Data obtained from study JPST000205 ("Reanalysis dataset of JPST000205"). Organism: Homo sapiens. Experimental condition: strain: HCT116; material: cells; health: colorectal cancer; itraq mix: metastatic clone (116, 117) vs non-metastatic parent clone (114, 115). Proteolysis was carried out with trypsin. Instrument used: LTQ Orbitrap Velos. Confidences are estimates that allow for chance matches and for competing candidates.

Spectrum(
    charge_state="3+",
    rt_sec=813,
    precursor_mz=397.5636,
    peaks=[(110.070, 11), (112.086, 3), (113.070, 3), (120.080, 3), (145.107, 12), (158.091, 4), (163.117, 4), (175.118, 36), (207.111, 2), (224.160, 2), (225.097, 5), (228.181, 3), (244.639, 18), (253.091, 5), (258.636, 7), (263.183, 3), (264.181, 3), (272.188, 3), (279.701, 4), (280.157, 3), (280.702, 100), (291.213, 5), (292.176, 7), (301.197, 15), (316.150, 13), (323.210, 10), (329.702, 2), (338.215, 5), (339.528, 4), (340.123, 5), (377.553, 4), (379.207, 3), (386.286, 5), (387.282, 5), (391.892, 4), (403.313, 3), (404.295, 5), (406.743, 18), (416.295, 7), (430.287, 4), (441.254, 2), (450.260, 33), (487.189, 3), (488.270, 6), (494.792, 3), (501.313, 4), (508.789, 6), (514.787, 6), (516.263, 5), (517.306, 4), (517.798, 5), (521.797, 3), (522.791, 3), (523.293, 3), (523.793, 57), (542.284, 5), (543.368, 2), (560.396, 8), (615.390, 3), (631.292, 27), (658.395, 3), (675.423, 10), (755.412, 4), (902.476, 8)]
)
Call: (itraq4)-FSHDLK(itraq4)R (90%)
Mods: an iTRAQ 4-plex tag on the N-terminus and an iTRAQ 4-plex tag on K6; Matched intensity: 64%; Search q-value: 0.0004; Protein match: DNA replication licensing factor MCM2 (MCM2, P49736); Location: 891-897; Organism: Homo sapiens; Precursor neutral mass: 1189.669 Da; Order not fixed by the main ion series: none
Fragment ions: 110.070: Imm-H, 112.086: Imm-R-NH3, 120.080: Imm-F, 145.107: tag ion, 158.091: y1-NH3, 175.118: y1, 224.160: y2^2, 225.097: SH internal, 253.091: HD internal, 258.636: b3^2, 264.181: a1, 272.188: y3-NH3^2, 280.702: y3^2, 292.176: b1, 316.150: b4^2, 329.702: y4-NH3^2, 338.215: y4^2, 340.123: SHD internal, 379.207: b2, 386.286: LK(itraq4) internal, 391.892: p-NH3^3, 406.743: y5^2, 430.287: y2-NH3, 441.254: y6-H2O^2, 450.260: y6^2, 488.270: a3, 501.313: DLK(itraq4) internal, 508.789: b6^2, 516.263: b3, 543.368: y3-NH3, 560.396: y3, 631.292: b4, 658.395: y4-NH3, 675.423: y4